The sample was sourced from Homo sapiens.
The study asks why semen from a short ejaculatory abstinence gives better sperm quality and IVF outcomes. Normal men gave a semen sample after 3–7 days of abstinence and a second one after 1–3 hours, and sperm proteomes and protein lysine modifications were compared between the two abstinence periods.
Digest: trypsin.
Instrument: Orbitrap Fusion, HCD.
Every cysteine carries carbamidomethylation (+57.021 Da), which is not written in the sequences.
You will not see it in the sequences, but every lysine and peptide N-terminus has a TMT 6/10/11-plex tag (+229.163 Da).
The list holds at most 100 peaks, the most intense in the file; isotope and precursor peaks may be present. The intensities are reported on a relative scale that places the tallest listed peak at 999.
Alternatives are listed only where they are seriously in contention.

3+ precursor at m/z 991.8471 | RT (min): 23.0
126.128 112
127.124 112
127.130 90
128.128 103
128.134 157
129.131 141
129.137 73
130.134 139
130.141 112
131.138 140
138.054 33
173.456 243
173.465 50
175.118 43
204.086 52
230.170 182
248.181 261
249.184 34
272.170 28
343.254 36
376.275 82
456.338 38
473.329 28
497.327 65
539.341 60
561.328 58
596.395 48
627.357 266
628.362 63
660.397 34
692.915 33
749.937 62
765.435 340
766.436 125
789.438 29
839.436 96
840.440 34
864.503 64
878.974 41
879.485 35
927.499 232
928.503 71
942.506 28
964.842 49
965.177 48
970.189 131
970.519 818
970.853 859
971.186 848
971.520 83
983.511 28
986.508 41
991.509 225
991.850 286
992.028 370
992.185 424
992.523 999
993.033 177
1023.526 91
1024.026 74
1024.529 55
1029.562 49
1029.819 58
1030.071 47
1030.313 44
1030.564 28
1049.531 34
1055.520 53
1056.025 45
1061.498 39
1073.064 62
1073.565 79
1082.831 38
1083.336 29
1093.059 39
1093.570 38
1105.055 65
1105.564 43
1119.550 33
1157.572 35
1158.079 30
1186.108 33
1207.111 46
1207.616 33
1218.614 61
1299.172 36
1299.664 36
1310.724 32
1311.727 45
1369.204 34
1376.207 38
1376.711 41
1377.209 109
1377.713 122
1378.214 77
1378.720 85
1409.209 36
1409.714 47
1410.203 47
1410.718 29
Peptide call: M[+15.9949]AIVESDPEEENYKVPEYK (99%)
Calculated mass: 2972.5297 Da
Error: -3.5 ppm
Backbone bonds with an ion: 12 of 18
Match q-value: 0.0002
Ions assigned:
ion	m/z
y1	376.28
y2	539.34
y4	765.44
y5	864.50
y7++	692.92
y8++	749.94
y10++	878.97
y13++	1049.53
y14++	1093.06
y15++	1157.57
y16++	1207.11
y18++	1299.17
b3	561.33
b4	660.40
b5	789.44
b14++	1055.52
b15++	1105.06
y12-NH3++	983.51
b3-CH4SO	497.33
b4-CH4SO	596.40
b7-CH4SO	927.50
parent-CH4SO+++	970.52
parent+++	991.85
whole tag	230.17
reporter ion	126.13
reporter ion	127.12
reporter ion	127.13
reporter ion	128.13
reporter ion	128.13
reporter ion	129.13
reporter ion	129.14
reporter ion	130.13
reporter ion	130.14
reporter ion	131.14
y4 M+1	766.44
b7-CH4SO M+1	928.50
parent-CH4SO+++ M+1	970.85
parent-CH4SO+++ M+2	971.19
parent-CH4SO+++ M+3	971.52
parent+++ M+1	992.19
parent+++ M+2	992.52
b14++ M+1	1056.03
y14++ M+1	1093.57
b15++ M+1	1105.56
y15++ M+1	1158.08
y16++ M+1	1207.62
y18++ M+1	1299.66